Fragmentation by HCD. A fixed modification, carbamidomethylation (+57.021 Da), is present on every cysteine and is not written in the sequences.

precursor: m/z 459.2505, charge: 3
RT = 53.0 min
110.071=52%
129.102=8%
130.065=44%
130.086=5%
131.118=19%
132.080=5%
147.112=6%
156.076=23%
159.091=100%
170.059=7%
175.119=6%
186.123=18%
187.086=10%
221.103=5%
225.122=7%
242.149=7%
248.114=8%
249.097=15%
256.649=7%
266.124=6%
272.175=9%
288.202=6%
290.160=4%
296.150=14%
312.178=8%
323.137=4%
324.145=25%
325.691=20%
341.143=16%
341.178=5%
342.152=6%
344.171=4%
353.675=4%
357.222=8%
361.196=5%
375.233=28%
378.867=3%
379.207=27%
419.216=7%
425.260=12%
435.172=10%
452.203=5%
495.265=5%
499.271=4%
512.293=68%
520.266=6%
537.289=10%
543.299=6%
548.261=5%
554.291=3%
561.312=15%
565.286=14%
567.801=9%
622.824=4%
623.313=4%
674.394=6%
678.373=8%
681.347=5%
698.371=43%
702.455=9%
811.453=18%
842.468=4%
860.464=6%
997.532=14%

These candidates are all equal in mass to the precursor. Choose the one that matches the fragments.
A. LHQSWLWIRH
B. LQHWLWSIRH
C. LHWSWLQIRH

The answer is B. In terms of matched b and y ions, the counts are 6 for A, 14 for B and 3 for C.

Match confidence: very strong
Peak assignments:
m/z 159.091: immonium W
m/z 512.293: y4
m/z 110.071: immonium H
m/z 698.371: y5
m/z 379.207: b3
m/z 324.145: HW internal
m/z 156.076: y1
m/z 811.453: y6
m/z 997.532: y7
m/z 296.150: HW-CO internal
m/z 565.286: b4
m/z 425.260: y3
m/z 537.289: a4
m/z 567.801: y8(2+)
m/z 678.373: b5
m/z 357.222: SIR internal
m/z 312.178: y2
m/z 242.149: b2
m/z 256.649: y4(2+)
m/z 225.122: b2-NH3
m/z 543.299: WSIR internal
m/z 266.124: QH internal
m/z 341.178: y5-NH3(2+)
m/z 361.196: b3-H2O
m/z 452.203: QHW internal
m/z 548.261: b4-NH3
m/z 681.347: y5-NH3
m/z 495.265: y4-NH3
m/z 499.271: y7(2+)
m/z 623.313: y9-NH3(2+)
m/z 622.824: y9-H2O(2+)
m/z 378.867: y8(3+)